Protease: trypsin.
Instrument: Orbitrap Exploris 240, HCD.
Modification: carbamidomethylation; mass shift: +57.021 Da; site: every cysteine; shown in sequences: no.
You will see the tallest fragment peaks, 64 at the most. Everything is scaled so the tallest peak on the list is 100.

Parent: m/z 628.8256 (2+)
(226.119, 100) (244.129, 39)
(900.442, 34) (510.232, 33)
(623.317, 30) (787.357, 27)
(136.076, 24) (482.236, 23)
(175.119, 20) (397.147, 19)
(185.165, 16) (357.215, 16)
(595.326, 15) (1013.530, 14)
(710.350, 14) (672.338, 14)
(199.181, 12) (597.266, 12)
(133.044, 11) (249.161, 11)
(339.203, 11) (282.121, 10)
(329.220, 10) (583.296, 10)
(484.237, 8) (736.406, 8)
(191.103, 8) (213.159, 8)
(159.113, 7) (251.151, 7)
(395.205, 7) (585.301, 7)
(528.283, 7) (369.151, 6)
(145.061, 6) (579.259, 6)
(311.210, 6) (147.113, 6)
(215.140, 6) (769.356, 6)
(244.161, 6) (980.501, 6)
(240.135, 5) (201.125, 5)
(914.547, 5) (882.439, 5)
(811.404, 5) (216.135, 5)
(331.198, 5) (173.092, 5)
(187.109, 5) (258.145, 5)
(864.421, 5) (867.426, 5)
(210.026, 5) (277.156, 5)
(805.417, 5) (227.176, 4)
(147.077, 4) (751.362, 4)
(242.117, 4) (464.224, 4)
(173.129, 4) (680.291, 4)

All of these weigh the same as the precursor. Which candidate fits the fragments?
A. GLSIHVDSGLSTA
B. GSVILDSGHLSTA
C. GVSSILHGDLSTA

Option B: GSVILDSGHLSTA.

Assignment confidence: 99%
Ions assigned: 226.119: b3-H2O | 244.129: b3 | 900.442: y9 | 787.357: y8 | 397.147: internal DSGH | 185.165: internal VI-CO | 357.215: b4 | 1013.530: y10 | 672.338: y7 | 199.181: internal IL-CO | 339.203: b4-H2O | 282.121: internal SGH | 329.220: a4 | 191.103: y2 | 213.159: internal VI | 159.113: internal SV-CO | 251.151: internal HL | 395.205: internal SGHL | 585.301: y6 | 528.283: y5 | 145.061: b2 | 769.356: y8-H2O | 201.125: internal LS | 882.439: y9-H2O | 216.135: a3 | 173.092: y2-H2O | 187.109: internal SV | 227.176: internal IL | 173.129: internal LS-CO